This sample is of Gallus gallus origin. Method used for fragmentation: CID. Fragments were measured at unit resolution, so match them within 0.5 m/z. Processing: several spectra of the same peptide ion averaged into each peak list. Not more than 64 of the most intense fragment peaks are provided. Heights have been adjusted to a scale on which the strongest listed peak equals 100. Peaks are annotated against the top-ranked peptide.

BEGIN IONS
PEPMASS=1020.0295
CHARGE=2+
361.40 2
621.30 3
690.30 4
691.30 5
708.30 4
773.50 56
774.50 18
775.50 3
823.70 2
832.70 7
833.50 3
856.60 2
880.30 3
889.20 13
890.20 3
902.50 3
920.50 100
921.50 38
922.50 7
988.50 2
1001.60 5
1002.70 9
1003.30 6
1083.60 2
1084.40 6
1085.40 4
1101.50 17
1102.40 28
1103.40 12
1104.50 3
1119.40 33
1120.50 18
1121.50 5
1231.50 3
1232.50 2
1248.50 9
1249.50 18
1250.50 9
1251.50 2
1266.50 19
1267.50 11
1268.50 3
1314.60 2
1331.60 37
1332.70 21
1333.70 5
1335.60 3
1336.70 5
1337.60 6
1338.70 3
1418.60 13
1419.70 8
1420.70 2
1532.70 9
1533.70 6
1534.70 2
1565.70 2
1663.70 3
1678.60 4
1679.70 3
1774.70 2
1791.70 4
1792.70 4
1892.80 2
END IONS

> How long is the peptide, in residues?
Its length is 18 residues.

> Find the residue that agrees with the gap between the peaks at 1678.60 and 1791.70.
The interval measures 113.10 and matches leucine or isoleucine (L/I), residue mass 113.08.

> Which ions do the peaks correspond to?
773.50 y7+, 920.50 y8+ +F, 1120.50 y10+ +TV, 1331.60 y12+ +PN, 1418.60 y13+ +S, 1532.70 y14+ +N, 1663.70 y15+ +M, 889.20 y16++ +L, 621.30 b5+, 708.30 b6+ +S, 1119.40 b10+, 1266.50 b11+ +F, 1565.70 b14+ +PSD, 1678.60 b15+ +I, 1791.70 b16+ +I, 1892.80 b17+ +T, 1001.60 y9-H2O+, 1314.60 y12-NH3+, 690.30 b6-H2O+, 691.30 b6-NH3+, 1003.30 b9-NH3+, 1101.50 b10-H2O+, 1102.40 b10-NH3+, 1248.50 b11-H2O+, 1249.50 b11-NH3+, 1774.70 b16-NH3+, 1335.60 a12+, 774.50 y7+ iso1, 921.50 y8+ iso1, 1103.40 b10-NH3+ iso1, 1121.50 y10+ iso1, 1250.50 b11-NH3+ iso1, 1267.50 b11+ iso1, 1332.70 y12+ iso1, 1419.70 y13+ iso1, 1533.70 y14+ iso1, 1679.70 b15+ iso1, 1792.70 b16+ iso1

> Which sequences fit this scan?
VYLMNSPNTVFPSDIITK
Estimated confidence: 99%

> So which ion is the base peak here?
That peak, m/z 920.50, is y8+: the last 8 residues (FPSDIITK), charge 1+.

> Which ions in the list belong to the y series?
y7, y8, y10, y12, y13, y14, y15 and y16.